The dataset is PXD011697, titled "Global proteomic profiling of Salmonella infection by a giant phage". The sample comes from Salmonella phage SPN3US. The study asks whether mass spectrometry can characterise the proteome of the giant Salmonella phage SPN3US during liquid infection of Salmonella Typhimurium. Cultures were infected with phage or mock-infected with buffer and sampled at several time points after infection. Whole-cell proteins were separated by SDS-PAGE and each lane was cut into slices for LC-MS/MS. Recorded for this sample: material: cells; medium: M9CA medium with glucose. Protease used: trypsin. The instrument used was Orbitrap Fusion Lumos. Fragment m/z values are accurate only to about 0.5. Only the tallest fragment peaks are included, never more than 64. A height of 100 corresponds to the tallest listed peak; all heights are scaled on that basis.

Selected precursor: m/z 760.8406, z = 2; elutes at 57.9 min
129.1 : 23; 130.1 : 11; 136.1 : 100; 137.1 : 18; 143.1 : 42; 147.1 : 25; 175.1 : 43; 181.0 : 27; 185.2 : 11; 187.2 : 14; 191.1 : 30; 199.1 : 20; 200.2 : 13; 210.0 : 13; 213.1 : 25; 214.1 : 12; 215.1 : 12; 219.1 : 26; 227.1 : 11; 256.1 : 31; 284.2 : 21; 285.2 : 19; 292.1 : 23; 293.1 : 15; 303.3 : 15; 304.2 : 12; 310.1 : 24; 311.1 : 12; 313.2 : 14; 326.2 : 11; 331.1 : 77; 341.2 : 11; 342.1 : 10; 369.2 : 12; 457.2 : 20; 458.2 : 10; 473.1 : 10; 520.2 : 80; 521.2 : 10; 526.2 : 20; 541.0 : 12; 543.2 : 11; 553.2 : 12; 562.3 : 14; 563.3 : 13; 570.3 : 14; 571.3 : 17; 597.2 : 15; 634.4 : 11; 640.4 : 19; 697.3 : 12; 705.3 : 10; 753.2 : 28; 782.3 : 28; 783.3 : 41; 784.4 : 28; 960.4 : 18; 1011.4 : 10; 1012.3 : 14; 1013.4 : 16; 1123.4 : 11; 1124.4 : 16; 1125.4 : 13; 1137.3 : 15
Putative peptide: SMYQNDPDLFYK
Reliability: 99%
Calculated mass: 1519.6653 Da | Error: +0.9 ppm | Bonds covered: 7 of 11 | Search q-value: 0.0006 | Source protein: 5' nucleotidase, deoxy (Pyrimidine), cytosolic type C protein (NT5C) (SPN3US_0248, G5DEZ1) | Protein positions: 44-55 | Taxon: Salmonella phage | Measured neutral mass: 1519.667 Da | Residues whose order the peaks leave open: S1-M2, Y3-Q4, N5-D6, P7-D8
Explained peaks:
ion	m/z
y1-18	129.1
immonium Y	136.1
y1	147.1
a2	191.1
b2	219.1
y2-18	292.1
y2	310.1
y3	457.2
y4	570.3
y6	782.3
y8	1011.4